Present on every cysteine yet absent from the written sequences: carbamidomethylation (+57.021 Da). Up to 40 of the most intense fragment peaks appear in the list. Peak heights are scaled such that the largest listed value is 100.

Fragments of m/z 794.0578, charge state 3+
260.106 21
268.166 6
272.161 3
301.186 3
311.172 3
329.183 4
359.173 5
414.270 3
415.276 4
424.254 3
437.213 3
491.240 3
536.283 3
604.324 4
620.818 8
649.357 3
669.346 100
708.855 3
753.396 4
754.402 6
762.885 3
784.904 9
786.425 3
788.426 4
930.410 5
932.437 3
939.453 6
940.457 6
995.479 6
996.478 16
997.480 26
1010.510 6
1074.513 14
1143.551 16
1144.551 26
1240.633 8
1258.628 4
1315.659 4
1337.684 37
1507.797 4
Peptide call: VCVQDDGVGIPPDELHLVFDR (confidence 0.99)
Molecular formula: C104H162N28O34S | Calculated mass: 2379.1529 Da | Mass error: -0.6 ppm | Matched intensity: 53% | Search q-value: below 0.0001 | Observed mass: 2379.152 Da | Residues the ladder does not order: V1-C2, Q4-V8, P12-L15, F19-R21
Ions assigned: 669.346 is y11^2+ | 1337.684 is y11 | 260.106 is b2 | 620.818 is y10^2+ | 1240.633 is y10 | 754.402 is y13^2+ | 268.166 is int GIP | 359.173 is b3 | 930.410 is b9 | 1507.797 is y13 | 649.357 is y5 | 437.213 is y3 | 536.283 is y4 | 786.425 is y6

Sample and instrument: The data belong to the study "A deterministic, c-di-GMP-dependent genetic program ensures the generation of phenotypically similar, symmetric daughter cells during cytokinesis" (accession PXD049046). Sample origin: Myxococcus xanthus. Recorded for this sample: material: cells; treatment: biotin 100 µM and cephalexin 35 µg/ml; time: 4 h; medium: 1% CTT liquid medium; extract: streptavidin enrichment of biotinylated proteins, on-bead tryptic digest. enzyme=trypsin. Fragment spectra were generated by HCD and measured on Orbitrap Exploris 480.